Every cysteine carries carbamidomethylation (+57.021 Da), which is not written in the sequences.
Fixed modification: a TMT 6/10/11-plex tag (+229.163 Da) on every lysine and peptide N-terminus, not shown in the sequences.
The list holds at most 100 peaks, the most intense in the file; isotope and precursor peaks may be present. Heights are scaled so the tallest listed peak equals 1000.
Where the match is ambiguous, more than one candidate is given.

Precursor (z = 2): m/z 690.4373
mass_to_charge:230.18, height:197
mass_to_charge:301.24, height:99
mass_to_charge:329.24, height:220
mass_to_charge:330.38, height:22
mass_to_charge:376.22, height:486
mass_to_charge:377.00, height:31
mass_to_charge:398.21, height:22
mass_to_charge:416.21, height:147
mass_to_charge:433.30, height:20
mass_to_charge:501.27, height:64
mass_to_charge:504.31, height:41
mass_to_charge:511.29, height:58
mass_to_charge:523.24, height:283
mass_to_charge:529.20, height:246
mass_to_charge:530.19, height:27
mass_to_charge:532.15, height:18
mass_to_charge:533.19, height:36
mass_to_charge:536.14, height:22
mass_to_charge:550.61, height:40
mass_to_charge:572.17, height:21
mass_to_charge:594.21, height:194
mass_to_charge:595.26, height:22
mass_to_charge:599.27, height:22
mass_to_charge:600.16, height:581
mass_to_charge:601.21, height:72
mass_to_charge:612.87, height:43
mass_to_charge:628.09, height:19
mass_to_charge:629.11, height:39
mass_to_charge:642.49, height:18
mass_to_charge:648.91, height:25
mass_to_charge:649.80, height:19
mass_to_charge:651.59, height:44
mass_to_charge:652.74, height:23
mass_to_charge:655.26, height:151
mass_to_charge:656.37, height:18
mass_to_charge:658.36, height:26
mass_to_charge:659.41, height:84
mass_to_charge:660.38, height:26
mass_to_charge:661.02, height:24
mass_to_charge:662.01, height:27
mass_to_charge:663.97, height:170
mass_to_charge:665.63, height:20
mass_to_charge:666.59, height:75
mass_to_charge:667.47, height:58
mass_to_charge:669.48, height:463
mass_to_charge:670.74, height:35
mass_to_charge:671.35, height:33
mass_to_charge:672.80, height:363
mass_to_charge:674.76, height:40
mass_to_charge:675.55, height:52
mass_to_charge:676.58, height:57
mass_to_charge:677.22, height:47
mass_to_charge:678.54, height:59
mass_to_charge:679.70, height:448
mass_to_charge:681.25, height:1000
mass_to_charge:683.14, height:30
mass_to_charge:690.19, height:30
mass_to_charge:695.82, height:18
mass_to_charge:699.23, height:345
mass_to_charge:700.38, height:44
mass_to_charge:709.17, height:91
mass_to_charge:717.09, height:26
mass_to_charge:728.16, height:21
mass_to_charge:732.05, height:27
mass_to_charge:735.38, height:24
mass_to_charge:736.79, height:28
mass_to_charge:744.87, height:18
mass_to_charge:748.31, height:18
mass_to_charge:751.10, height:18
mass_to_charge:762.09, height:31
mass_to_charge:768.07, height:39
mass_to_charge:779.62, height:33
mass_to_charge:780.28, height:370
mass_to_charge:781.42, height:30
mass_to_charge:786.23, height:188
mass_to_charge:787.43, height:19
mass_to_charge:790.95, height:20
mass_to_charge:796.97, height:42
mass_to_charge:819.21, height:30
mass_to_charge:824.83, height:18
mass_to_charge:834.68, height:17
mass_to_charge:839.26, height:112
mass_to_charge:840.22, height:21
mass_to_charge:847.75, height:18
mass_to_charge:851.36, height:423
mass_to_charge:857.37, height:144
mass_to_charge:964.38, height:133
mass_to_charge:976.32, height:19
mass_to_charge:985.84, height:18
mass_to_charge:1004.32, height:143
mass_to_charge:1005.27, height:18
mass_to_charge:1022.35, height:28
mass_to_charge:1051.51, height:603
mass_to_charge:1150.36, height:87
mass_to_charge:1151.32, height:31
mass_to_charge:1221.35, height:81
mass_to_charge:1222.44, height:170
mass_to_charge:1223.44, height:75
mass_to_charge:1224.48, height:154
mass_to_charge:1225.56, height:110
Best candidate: VSLAVSAFK - very strong
Modifications: only the fixed ones
Formula: C59[13C]8H112N12[15N]2O16
Mass error: +0.8 ppm
Explained intensity: 49%
Cleavages seen: 8 of 8
Source protein: PHD finger protein 24 (Phf24, Q80TL4)
Protein positions: 17-25
Order not fixed by the main ion series: none
Fragment annotation: [(301.24, "a1+"), (329.24, "b1+"), (376.22, "y1+"), (398.21, "b2-H2O+"), (416.21, "b2+"), (501.27, "a3+"), (511.29, "b3-H2O+"), (523.24, "y2+"), (529.20, "b3+"), (530.19, "b3+ 13C"), (594.21, "y3+"), (595.26, "y3+ 13C"), (600.16, "b4+"), (601.21, "b4+ 13C"), (671.35, "a5+"), (699.23, "b5+"), (700.38, "b5+ 13C"), (780.28, "y5+"), (781.42, "y5+ 13C"), (786.23, "b6+"), (839.26, "b7-H2O+"), (840.22, "b7-H2O+ 13C"), (851.36, "y6+"), (857.37, "b7+"), (964.38, "y7+"), (1004.32, "b8+"), (1005.27, "b8+ 13C"), (1051.51, "y8+")]

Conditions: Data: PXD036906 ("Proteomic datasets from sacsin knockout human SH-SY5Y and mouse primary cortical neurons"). Sample: Mus musculus. The protease used was trypsin. Tandem mass spectra were obtained by CID. Fragments were measured at unit resolution, so match them within 0.5 m/z.